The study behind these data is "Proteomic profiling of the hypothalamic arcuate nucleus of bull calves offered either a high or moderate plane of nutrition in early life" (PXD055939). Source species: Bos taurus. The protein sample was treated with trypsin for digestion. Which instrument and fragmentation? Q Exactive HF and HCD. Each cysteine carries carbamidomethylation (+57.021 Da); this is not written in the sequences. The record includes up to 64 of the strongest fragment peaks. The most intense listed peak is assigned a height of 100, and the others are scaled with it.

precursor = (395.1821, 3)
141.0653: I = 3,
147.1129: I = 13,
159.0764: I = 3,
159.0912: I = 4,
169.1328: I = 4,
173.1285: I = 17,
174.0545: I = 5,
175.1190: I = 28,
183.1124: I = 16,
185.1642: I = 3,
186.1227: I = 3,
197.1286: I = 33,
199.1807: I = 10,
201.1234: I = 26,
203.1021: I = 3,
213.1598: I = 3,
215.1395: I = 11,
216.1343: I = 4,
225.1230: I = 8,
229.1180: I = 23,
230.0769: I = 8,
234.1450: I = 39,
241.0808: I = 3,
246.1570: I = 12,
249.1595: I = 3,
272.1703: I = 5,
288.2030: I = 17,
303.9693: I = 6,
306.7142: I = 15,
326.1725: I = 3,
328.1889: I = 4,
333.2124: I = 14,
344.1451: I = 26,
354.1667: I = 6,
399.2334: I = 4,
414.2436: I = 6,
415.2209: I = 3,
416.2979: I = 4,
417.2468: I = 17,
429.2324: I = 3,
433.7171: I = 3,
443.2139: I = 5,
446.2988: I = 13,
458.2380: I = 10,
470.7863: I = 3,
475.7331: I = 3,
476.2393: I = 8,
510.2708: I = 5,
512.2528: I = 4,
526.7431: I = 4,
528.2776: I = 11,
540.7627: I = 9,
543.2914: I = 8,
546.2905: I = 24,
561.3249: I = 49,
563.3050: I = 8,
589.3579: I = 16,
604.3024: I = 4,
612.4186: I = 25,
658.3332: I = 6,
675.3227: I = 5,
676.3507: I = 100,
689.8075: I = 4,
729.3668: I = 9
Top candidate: MADHWEAAPR
ID confidence: probable, 90%
Modified residues: none; Cleavages seen: 7 of 9; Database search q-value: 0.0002; Protein: YLP motif-containing protein 1 (YLPM1, E1BGC5); Residues the ladder does not order: A2-D3
Assigned peaks: 175.12 -> y1, 729.37 -> y6, 543.29 -> y5, 414.24 -> y4, 272.17 -> y2, 159.09 -> W immonium, 526.74 -> y9^2, 433.72 -> y7^2